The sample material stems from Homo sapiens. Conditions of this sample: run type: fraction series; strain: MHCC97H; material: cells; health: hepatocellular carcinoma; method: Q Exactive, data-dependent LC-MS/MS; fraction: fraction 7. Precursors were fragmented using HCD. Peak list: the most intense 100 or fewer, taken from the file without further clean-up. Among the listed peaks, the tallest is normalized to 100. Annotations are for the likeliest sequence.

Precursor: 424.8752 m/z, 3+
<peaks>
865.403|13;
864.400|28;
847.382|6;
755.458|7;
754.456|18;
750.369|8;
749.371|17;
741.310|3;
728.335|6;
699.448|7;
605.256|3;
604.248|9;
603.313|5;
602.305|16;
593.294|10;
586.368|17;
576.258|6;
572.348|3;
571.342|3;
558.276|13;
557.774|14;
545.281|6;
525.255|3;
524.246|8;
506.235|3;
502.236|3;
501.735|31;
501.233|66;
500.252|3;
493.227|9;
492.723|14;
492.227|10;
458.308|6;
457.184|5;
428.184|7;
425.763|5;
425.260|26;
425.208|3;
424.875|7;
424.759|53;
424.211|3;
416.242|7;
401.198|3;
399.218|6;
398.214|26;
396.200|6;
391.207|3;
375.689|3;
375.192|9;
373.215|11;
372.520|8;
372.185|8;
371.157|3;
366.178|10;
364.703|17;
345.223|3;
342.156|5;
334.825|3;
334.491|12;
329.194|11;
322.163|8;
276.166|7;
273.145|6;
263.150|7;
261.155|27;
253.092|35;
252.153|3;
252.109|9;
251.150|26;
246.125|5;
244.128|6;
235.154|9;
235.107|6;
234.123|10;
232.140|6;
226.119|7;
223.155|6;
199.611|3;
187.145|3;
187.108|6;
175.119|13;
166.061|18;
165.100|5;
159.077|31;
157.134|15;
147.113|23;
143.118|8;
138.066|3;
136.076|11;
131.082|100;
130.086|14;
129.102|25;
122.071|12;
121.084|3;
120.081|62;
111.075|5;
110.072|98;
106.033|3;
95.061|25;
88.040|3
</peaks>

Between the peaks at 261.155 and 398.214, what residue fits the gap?
Subtraction gives 137.059, which matches the residue mass of histidine (H) (137.059).

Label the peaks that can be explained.
147.113 y1, 261.155 y2, 131.082 y2^2+, 398.214 y3, 199.611 y3^2+, 545.281 y4, 273.145 y4^2+, 602.305 y5, 749.371 y6, 375.192 y6^2+, 864.400 y7, 501.233 y8^2+, 334.491 y8^3+, 557.774 y9^2+, 372.185 y9^3+, 593.294 y10^2+, 159.077 b2, 524.246 b5, 728.335 b7, 129.102 y1-H2O, 130.086 y1-NH3, 244.128 y2-NH3, 492.227 y8-H2O^2+, 492.723 y8-NH3^2+, 391.207 b4-H2O, 506.235 b5-H2O, 424.875 parent^3+, 223.155 IH-CO internal, 251.150 IH internal, 252.109 HN internal, 253.092 HD internal, 342.156 GFH internal, 366.178 IHD internal, 457.184 HDFG internal, 88.040 imm(D), 110.072 imm(H), 120.081 imm(F), 111.075 imm(H) M+1, 121.084 imm(F) M+1, 252.153 IH internal M+1, 334.825 y8^3+ M+1, 372.520 y9^3+ M+1, 399.218 y3 M+1, 425.208 parent^3+ M+1, 493.227 y8-NH3^2+ M+1, 501.735 y8^2+ M+1, 502.236 y8^2+ M+2, 558.276 y9^2+ M+1, 603.313 y5 M+1, 750.369 y6 M+1, 865.403 y7 M+1

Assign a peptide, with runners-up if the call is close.
SAIHDFGFHNK 0.99